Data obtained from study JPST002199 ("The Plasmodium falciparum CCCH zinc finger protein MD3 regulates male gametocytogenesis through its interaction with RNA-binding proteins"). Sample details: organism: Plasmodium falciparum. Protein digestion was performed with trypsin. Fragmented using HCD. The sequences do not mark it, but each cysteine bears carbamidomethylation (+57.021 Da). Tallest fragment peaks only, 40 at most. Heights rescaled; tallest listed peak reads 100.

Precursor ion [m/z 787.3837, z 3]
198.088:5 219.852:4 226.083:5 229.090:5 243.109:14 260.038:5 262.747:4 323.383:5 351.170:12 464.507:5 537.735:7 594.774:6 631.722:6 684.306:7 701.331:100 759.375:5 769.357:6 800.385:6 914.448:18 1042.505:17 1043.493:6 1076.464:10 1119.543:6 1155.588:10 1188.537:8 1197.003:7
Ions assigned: 701.331 y6; 914.448 y8; 1042.505 y9; 243.109 b2; 351.170 y6(2+); 1155.588 y10; 1188.537 b10-17; 537.735 b9-18(2+); 684.306 y6-17; 594.774 b10-17(2+); 226.083 b2-17
Peptide candidates:
* QNNENSNKYIIQNVPNNNSR - 0.90
Modified residues: none | Elemental formula: C96H154N34O36 | Calculated mass: 2359.1265 Da | Intensity explained: 70% | Bond coverage: 5 of 19 | Residues the ladder does not order: Q1-N2, N3-I10, N13-V14, P15-R20